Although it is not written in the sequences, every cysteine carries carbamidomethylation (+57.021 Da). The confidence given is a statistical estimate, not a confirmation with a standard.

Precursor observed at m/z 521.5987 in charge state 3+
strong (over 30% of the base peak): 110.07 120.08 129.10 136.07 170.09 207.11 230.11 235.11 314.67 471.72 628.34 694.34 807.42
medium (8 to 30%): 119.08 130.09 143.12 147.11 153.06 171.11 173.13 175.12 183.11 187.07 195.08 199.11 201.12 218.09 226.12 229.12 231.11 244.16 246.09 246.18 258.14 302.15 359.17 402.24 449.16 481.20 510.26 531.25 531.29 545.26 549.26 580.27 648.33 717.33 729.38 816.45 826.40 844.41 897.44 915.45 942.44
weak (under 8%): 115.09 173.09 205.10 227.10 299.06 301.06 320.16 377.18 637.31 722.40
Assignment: TQFTAVADTPENLR
Certainty: confident
Close rivals: none found
Calculated monoisotopic mass: 1561.7736 Da
Precursor mass error: +0.4 ppm
Backbone bonds with an ion: 10 of 13
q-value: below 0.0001
Neutral mass: 1561.774 Da
Assignments:
- y5, 628.34
- imm. F, 120.08
- y5^2+, 314.67
- b2, 230.11
- y1, 175.12
- y4, 531.29
- y6, 729.38
- y3, 402.24
- y8-H2O, 897.44
- FTA-H2O internal, 302.15
- y7, 844.41
- b5, 549.26
- b5-H2O, 531.25
- b3-H2O, 359.17
- y7-H2O, 826.40
- y8, 915.45
- b6, 648.33
- FTA internal, 320.16
- b3, 377.18
Likely also present: NMLDFPQHVSSCK (3+, m/z 521.57): y1 147.11, b2 246.09, y4 481.20, y5 580.27, y6 717.33, y8 942.44

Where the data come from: The sample was prepared from Sparus aurata. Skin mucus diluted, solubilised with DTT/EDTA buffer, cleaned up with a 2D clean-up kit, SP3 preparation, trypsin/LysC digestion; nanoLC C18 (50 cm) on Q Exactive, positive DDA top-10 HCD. Protease for the digest: trypsin. Instrument of acquisition: Q Exactive.